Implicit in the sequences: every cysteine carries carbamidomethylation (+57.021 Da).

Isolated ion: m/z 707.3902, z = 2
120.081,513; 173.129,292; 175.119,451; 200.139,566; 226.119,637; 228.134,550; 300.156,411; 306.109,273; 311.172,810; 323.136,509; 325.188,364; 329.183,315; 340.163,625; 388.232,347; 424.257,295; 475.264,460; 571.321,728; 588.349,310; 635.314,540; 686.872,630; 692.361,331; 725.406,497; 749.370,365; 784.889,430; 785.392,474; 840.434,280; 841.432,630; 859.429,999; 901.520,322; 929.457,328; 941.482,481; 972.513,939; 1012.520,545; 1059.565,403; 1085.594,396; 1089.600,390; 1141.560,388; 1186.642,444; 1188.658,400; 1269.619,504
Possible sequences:
  NLTIIGDAIDNVR (99%)
Chemical formula: C60H104N18O21; Calculated mass: 1412.7623 Da; Error: +2.5 ppm; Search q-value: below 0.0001; Taxon: Mycobacterium tuberculosis; Measured neutral mass: 1412.766 Da
Peak assignments: y1 = 175.119, a2 = 200.139, b2 = 228.134, int. DAI = 300.156, b3-H2O = 311.172, b3 = 329.183, y3 = 388.232, b4-H2O = 424.257, y8 = 859.429, y9 = 972.513, y10 = 1085.594, y11 = 1186.642
Probably co-isolated: NPQVLADIGAEATDHLSAAAR/3 at m/z 707.36, with b3 = 340.163, y5 = 475.264, y6 = 588.349, y7 = 725.406, y8 = 840.434, y9 = 941.482, y10 = 1012.520, y11 = 1141.560, y13 = 1269.619

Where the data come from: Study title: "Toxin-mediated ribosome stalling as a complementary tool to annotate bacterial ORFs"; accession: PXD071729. organism=Mycobacterium tuberculosis H37Rv. The digesting enzyme was trypsin. Instrument | Orbitrap Eclipse.